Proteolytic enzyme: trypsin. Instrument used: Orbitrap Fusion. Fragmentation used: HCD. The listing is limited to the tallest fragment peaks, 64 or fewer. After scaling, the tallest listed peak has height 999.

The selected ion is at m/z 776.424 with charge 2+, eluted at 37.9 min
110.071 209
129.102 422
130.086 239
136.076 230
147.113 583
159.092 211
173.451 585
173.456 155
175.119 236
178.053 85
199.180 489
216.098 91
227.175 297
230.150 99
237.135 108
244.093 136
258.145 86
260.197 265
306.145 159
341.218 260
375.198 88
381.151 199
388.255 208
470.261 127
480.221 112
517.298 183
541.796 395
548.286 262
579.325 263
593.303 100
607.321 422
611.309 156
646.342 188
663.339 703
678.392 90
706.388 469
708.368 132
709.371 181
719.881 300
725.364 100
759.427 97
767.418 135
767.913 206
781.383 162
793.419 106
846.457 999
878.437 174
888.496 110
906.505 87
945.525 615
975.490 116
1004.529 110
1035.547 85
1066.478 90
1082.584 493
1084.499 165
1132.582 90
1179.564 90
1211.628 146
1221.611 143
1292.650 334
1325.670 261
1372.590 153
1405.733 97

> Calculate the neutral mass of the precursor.
1550.833 Da; that is (m/z − 1.00728) times 2.

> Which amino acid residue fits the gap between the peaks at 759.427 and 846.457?
The gap comes to 87.030. The residue that fits is serine (S), residue mass 87.032.

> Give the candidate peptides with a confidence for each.
IINEHVSIEEGAIK (99%)

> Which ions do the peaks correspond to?
110.071: immonium H
129.102: y1-H2O
130.086: y1-NH3
147.113: y1
199.180: a2
216.098: internal NE-CO
227.175: b2
237.135: internal HV
244.093: internal NE
260.197: y2
341.218: b3
381.151: internal NEH
388.255: y4
470.261: b4
480.221: internal NEHV
517.298: y5
541.796: y10^2+
579.325: a5
607.321: b5
611.309: b11^2+
646.342: y6
663.339: y12^2+
678.392: a6
706.388: b6
719.881: y13^2+
759.427: y7
767.418: parent-H2O^2+
767.913: parent-NH3^2+
793.419: b7
846.457: y8
888.496: b8-H2O
906.505: b8
945.525: y9
1035.547: b9
1082.584: y10
1211.628: y11
1221.611: b11
1292.650: b12
1325.670: y12
1405.733: b13

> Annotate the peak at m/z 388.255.
The signal at m/z 388.255 is annotated y4: the last 4 residues (GAIK), charge 1+.

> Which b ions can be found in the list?
b2, b3, b4, b5, b6, b7, b8, b9, b11, b12 and b13.

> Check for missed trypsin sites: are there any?
Missed sites: 0.